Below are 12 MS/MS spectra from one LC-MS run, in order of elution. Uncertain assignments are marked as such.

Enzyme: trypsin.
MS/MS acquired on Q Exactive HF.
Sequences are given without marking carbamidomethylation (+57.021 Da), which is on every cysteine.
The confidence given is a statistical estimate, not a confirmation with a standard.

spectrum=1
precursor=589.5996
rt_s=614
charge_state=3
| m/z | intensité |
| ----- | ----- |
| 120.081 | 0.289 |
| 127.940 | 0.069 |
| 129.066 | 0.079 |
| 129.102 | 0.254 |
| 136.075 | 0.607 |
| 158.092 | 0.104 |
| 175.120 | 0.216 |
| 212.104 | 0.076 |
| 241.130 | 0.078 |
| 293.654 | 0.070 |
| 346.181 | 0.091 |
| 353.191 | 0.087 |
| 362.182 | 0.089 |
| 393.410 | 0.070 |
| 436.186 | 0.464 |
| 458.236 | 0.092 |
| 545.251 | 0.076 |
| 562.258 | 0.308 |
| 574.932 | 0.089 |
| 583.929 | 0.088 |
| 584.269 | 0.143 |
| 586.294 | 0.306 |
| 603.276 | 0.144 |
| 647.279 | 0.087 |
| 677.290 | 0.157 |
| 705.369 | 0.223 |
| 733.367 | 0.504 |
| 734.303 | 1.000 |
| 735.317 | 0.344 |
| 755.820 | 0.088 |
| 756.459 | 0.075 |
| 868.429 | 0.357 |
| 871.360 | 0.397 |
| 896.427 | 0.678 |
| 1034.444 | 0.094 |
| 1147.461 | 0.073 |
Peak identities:
120.081 → F immonium
136.075 → Y immonium
158.092 → y1-NH3
175.120 → y1
241.130 → b2-NH3
293.654 → b5++
346.181 → y3
436.186 → y8++
458.236 → b4
562.258 → y5
583.929 → prec-NH3+++
584.269 → prec-NH3+++ isotope
586.294 → b5
603.276 → b10++
677.290 → y6
705.369 → a6
733.367 → b6
734.303 → y7
868.429 → a7
871.360 → y8
896.427 → b7
1034.444 → y9
Putative IDs:
  TRAEQFYHGDSEGNR (0.99)
Modified residues: none
Formula: C73H107N25O27
Calculated mass: 1765.7768 Da
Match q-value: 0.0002
Residues the ladder does not order: T1-E4, S11-E12, G13-N14

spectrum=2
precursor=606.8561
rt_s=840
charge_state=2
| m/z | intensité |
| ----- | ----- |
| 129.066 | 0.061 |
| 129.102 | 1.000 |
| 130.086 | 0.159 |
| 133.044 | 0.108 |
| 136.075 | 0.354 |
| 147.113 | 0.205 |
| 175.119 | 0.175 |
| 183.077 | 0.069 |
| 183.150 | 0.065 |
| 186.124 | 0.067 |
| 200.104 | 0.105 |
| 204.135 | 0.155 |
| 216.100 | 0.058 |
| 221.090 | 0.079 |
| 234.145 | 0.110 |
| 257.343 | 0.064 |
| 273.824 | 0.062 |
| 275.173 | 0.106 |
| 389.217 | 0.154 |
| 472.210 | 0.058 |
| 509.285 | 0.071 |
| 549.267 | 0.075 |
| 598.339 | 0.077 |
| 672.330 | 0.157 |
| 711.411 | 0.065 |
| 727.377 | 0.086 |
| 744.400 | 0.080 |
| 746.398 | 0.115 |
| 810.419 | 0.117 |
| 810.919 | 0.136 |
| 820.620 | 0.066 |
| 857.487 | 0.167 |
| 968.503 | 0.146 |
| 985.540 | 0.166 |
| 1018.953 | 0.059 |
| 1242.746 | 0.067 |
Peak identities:
129.102 → y1-H2O
130.086 → y1-NH3
147.113 → y1
186.124 → y2-H2O
204.135 → y2
275.173 → y3
389.217 → y4
598.339 → prec-NH3++
711.411 → b6
727.377 → y7-NH3
744.400 → y7
857.487 → y8
968.503 → y9-NH3
985.540 → y9
Putative IDs:
  KVQLQNINAGK (0.99)
Modified residues: none
Formula: C52H93N17O16
Calculated mass: 1211.6986 Da
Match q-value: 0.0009
Residues the ladder does not order: K1-V2, Q5-N6

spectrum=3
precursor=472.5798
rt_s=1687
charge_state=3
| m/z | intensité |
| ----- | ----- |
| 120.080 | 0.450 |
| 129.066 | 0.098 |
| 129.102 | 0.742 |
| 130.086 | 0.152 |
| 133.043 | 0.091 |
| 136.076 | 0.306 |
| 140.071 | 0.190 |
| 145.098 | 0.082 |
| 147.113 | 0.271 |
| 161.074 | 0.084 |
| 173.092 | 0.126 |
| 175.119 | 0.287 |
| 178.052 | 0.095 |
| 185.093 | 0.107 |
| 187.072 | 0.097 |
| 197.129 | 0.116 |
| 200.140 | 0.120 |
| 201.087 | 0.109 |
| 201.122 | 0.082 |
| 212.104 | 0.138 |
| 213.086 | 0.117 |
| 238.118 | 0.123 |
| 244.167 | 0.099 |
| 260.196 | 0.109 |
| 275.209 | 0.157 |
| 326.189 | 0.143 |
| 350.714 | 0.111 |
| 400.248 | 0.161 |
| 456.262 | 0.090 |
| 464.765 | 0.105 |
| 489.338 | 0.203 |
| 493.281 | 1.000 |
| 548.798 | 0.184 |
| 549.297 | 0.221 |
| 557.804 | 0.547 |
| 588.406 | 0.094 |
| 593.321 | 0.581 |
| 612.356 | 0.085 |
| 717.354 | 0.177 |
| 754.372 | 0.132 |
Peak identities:
145.098 → int. TA-CO
173.092 → int. TA
175.119 → y1
187.072 → int. EG
201.087 → int. AE
213.086 → b2-H2O
350.714 → y6++
400.248 → y7++
456.262 → y8-NH3++
464.765 → y8++
493.281 → y9++
548.798 → y10-H2O++
549.297 → y10-H2O++ isotope
557.804 → y10++
593.321 → y11++
612.356 → y5-NH3
Putative IDs:
  ETAEGEVAALNRR (0.99)
Modified residues: none
Formula: C57H98N20O22
Calculated mass: 1414.7165 Da
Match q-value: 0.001
Residues the ladder does not order: E1-T2, A8-R12

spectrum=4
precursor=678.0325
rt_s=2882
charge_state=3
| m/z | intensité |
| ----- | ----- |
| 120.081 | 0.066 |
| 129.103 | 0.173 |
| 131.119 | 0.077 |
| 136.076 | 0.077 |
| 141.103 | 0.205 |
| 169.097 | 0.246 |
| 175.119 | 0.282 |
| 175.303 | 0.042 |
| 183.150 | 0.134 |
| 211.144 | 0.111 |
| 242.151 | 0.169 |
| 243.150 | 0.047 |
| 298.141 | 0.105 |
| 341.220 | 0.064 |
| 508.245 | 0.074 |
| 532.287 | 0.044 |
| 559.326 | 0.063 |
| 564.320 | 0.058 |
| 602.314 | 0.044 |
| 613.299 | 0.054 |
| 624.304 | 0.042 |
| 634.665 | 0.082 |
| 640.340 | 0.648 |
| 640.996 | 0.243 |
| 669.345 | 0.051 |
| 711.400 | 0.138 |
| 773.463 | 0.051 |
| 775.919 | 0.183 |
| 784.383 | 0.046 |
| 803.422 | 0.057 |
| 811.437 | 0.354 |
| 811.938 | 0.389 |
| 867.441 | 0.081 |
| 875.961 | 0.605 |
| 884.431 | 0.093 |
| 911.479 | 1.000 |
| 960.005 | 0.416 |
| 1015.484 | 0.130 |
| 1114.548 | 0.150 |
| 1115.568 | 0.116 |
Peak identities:
136.076 → Y immonium
141.103 → int. PA-CO
169.097 → int. PA
175.119 → y1
183.150 → a2
211.144 → b2
298.141 → int. PAE
559.326 → y5
640.340 → y17+++
711.400 → y12++
773.463 → y7
775.919 → y13++
811.437 → y14++
811.938 → y14++ isotope
867.441 → y15-NH3++
875.961 → y15++
911.479 → y16++
960.005 → y17++
Putative IDs:
  LPAEAESYRLETIAQGKR (0.99)
Modified residues: none
Formula: C88H146N26O29
Calculated mass: 2031.0749 Da
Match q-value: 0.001
Residues the ladder does not order: S7-E11, T12-I13, A14-K17

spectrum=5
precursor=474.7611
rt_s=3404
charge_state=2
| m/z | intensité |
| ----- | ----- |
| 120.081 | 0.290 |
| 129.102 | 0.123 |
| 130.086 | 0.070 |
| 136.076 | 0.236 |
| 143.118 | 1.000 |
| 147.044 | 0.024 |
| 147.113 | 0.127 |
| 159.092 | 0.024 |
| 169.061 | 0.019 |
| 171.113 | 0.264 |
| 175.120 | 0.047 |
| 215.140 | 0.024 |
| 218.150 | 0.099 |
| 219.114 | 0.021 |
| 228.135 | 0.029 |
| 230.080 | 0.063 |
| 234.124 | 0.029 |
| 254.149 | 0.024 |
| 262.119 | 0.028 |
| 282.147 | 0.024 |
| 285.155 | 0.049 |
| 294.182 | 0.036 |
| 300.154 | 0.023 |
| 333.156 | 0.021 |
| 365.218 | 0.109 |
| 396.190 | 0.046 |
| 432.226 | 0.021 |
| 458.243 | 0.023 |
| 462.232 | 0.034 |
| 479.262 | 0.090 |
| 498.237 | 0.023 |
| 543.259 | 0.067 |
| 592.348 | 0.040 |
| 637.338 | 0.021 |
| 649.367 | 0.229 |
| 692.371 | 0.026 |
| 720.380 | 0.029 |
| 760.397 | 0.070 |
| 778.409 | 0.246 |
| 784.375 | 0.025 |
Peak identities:
120.081 → F immonium
129.102 → y1-H2O
130.086 → y1-NH3
143.118 → a2
147.113 → y1
171.113 → b2
218.150 → y2
219.114 → int. FA
228.135 → int. LN
234.124 → int. NF-CO
262.119 → int. NF
282.147 → b3-H2O
285.155 → int. GLN
300.154 → b3
333.156 → int. NFA
365.218 → y3
432.226 → int. GLNF
462.232 → y4-NH3
479.262 → y4
592.348 → y5
649.367 → y6
760.397 → y7-H2O
778.409 → y7
Putative IDs:
  GLEGLNFAK (0.99)
Modified residues: none
Formula: C43H69N11O13
Calculated mass: 947.5076 Da
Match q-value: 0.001
Residues the ladder does not order: G1-L2

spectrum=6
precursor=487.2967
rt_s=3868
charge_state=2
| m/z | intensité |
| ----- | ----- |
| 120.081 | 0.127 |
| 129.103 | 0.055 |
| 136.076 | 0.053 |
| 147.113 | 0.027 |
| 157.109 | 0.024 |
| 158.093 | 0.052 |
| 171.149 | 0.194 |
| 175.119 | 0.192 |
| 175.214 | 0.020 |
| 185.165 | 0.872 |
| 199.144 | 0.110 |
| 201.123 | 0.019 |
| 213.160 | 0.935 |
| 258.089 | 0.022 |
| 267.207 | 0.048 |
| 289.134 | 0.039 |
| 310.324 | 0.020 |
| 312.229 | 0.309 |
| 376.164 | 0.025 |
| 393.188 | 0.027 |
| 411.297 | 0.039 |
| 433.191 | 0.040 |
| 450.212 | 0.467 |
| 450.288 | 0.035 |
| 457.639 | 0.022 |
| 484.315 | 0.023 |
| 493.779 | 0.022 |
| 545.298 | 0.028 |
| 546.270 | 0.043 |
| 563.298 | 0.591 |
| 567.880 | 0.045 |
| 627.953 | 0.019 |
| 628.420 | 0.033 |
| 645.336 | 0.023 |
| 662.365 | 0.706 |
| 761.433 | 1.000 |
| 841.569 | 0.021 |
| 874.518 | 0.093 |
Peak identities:
157.109 → y1-H2O
158.093 → y1-NH3
171.149 → int. VV-CO
175.119 → y1
185.165 → a2
199.144 → int. VV
213.160 → b2
289.134 → y2-NH3
312.229 → b3
376.164 → y3-NH3
393.188 → y3
411.297 → b4
433.191 → y4-NH3
450.212 → y4
546.270 → y5-NH3
563.298 → y5
645.336 → y6-NH3
662.365 → y6
761.433 → y7
874.518 → y8
Putative IDs:
  VLVVLGSMR (0.99)
Modified residues: none
Formula: C43H80N12O11S
Calculated mass: 972.5790 Da
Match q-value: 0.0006
Residues the ladder does not order: S7-M8

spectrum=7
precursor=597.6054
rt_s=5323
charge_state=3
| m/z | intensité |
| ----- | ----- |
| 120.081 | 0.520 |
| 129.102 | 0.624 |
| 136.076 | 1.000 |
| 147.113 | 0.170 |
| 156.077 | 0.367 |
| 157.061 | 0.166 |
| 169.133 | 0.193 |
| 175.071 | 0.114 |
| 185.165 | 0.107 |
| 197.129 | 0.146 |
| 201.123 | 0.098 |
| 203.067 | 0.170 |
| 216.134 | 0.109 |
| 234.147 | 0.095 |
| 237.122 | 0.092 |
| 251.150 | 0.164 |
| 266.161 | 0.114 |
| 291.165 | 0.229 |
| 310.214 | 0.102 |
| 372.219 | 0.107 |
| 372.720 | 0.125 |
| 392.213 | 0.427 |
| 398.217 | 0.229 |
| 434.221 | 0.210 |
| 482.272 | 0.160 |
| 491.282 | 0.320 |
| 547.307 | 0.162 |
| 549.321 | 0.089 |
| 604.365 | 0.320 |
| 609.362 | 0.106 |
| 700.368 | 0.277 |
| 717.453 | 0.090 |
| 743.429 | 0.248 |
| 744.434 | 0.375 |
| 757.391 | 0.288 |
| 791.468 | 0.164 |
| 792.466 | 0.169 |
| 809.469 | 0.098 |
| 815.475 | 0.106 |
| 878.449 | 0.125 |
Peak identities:
136.076 → Y immonium
201.123 → a2
434.221 → y4
547.307 → y5
Putative IDs:
  DIHDDEGYLDALGMAR (0.60)

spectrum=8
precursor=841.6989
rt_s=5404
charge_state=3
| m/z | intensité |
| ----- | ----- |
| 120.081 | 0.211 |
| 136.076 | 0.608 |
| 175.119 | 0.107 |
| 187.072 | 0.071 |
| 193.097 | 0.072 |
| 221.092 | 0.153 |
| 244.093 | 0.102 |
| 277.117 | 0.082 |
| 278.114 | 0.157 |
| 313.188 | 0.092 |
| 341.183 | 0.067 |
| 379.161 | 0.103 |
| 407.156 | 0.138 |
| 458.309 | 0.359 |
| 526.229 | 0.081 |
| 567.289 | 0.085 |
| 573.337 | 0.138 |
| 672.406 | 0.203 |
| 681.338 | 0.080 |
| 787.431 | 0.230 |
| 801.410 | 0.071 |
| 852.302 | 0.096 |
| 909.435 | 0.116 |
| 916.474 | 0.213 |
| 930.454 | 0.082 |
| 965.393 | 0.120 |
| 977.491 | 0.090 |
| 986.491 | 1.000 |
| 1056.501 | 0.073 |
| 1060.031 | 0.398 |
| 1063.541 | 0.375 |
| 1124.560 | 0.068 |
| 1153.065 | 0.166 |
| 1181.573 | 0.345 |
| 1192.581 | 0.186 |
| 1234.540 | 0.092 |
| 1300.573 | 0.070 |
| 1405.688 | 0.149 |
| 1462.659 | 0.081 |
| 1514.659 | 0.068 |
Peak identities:
175.119 → y1
852.302 → y7
965.393 → y8
Putative IDs:
  LCQDINECAINNLLCDGGQCR (0.60)

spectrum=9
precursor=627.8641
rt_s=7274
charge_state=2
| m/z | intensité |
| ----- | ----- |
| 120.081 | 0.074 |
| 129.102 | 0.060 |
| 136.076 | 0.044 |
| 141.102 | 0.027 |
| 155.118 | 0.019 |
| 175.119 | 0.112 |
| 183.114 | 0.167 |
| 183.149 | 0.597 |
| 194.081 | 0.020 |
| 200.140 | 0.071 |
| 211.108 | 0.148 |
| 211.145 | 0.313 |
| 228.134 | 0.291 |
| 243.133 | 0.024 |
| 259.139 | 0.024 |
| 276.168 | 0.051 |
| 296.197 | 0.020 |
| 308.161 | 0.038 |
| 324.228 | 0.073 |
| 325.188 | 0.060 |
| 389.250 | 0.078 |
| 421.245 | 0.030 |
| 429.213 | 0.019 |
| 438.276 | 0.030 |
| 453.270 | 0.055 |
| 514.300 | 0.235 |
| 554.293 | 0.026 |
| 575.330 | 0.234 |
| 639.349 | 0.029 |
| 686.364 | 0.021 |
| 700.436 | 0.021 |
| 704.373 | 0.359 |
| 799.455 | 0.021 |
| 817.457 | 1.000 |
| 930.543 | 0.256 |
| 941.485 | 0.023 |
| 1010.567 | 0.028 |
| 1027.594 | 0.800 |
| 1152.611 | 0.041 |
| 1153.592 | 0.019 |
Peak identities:
175.119 → y1
183.149 → int. PI-CO
200.140 → a2
211.108 → b2-NH3
211.145 → int. PI
228.134 → b2
243.133 → int. LE
259.139 → y2-NH3
276.168 → y2
308.161 → b3-NH3
324.228 → int. PIL
325.188 → b3
389.250 → y3
421.245 → b4-NH3
429.213 → int. LEW
438.276 → b4
453.270 → int. PILE
514.300 → y8++
575.330 → y4
639.349 → int. PILEW
686.364 → y5-H2O
704.373 → y5
817.457 → y6
930.543 → y7
1010.567 → y8-NH3
1027.594 → y8
Putative IDs:
  LNPILEWLTR (0.99)
Modified residues: none
Formula: C59H95N15O15
Calculated mass: 1253.7132 Da
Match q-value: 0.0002
Residues the ladder does not order: L1-N2

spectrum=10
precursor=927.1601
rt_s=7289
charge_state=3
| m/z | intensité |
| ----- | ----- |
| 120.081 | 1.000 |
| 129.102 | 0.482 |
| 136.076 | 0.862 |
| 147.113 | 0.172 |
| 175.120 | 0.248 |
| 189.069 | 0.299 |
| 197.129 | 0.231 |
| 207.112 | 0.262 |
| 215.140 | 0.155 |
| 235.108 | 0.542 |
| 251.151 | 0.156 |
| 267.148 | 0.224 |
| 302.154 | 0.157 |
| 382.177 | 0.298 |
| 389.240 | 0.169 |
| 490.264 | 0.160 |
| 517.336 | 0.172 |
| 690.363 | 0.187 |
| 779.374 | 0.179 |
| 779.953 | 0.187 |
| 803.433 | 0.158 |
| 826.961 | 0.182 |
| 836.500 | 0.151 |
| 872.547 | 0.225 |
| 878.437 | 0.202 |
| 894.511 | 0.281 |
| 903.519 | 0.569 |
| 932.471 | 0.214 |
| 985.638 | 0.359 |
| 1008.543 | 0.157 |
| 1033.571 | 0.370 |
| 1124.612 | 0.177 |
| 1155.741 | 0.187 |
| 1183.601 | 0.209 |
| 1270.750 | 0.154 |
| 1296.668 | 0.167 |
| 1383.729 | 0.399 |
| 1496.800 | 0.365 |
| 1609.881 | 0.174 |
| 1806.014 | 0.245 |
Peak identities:
129.102 → y1-H2O
136.076 → Y immonium
147.113 → y1
189.069 → b2
302.154 → b3
389.240 → y3
517.336 → y4
872.547 → y7
985.638 → y8
1124.612 → y19++
1155.741 → y10
1270.750 → y11
Putative IDs:
  MGLTEYQAVKEMQDGILELIKLEK (0.90)
Modified residues: none
Formula: C123H207N29O39S2
Calculated mass: 2778.4547 Da
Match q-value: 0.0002
Residues the ladder does not order: M1-G2, T4-E5, Y6-Q13, G15-I16, E18-I20, L22-E23

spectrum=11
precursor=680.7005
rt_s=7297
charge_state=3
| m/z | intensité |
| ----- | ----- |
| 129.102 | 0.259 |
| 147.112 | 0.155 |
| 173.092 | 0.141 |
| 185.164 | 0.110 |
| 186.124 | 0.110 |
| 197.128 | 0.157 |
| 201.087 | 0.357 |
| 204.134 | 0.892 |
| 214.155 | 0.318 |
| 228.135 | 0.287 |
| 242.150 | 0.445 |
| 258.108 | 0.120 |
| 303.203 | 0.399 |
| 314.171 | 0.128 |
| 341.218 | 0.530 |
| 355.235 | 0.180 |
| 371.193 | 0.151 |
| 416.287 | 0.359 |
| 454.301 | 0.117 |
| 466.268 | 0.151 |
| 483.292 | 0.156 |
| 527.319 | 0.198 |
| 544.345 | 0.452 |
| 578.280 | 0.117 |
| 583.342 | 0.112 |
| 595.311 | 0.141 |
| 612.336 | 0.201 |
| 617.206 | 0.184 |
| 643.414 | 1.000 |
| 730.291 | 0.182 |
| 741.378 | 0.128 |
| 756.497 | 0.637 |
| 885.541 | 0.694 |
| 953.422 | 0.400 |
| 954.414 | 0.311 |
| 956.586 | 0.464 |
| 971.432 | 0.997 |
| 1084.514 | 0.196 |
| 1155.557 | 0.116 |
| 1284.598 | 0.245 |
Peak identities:
129.102 → y1-H2O
147.112 → y1
173.092 → int. AE-CO
186.124 → y2-H2O
201.087 → int. AE
204.134 → y2
214.155 → a2
228.135 → int. VQ
242.150 → b2
258.108 → int. QE
303.203 → y3
314.171 → int. LAE
341.218 → int. IVQ
355.235 → b3
371.193 → int. LQE
416.287 → y4
454.301 → int. IVQL
466.268 → b4-NH3
483.292 → b4
527.319 → y5-NH3
544.345 → y5
595.311 → b5-NH3
612.336 → b5
643.414 → y6
741.378 → b6
756.497 → y7
885.541 → y8
953.422 → b8-H2O
954.414 → b8-NH3
956.586 → y9
971.432 → b8
1084.514 → b9
1155.557 → b10
1284.598 → b11
Putative IDs:
  QILQEEDDLAEIVQLVGK (0.99)
Modified residues: none
Formula: C89H150N22O32
Calculated mass: 2039.0787 Da
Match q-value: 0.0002
Residues the ladder does not order: Q1-I2

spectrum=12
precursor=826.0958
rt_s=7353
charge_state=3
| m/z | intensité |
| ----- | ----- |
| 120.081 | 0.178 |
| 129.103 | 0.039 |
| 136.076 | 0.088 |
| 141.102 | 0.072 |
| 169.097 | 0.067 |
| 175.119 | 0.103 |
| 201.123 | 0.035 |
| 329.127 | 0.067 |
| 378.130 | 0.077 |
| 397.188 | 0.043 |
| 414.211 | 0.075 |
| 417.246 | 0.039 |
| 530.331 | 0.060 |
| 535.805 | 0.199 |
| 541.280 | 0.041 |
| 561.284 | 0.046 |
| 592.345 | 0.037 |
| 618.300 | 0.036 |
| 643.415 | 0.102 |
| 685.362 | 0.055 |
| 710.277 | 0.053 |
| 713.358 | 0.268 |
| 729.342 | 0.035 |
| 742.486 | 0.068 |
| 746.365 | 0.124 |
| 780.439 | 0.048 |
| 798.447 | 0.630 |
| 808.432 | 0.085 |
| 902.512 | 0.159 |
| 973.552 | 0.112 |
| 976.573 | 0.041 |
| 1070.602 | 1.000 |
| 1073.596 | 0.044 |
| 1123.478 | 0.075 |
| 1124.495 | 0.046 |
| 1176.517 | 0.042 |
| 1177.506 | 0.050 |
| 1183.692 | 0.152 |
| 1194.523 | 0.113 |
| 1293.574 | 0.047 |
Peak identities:
120.081 → F immonium
141.102 → int. PA-CO
169.097 → int. PA
175.119 → y1
329.127 → int. PAC
378.130 → int. FDD
397.188 → b3-NH3
414.211 → b3
417.246 → y3
530.331 → y4
535.805 → y9++
541.280 → int. PACVL
561.284 → b4
592.345 → y10++
618.300 → b5
643.415 → y5
729.342 → b6-NH3
742.486 → y6
746.365 → b6
902.512 → y7
973.552 → y8
1070.602 → y9
1123.478 → b9
1176.517 → b10-H2O
1177.506 → b10-NH3
1183.692 → y10
1194.523 → b10
1293.574 → b11
Putative IDs:
  QWVFGQFDDAVLPACVLLLER (0.99)
Modified residues: only the fixed ones
Formula: C115H174N28O31S
Calculated mass: 2475.2621 Da
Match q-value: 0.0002
Residues the ladder does not order: Q1-V3, F7-D9, L19-E20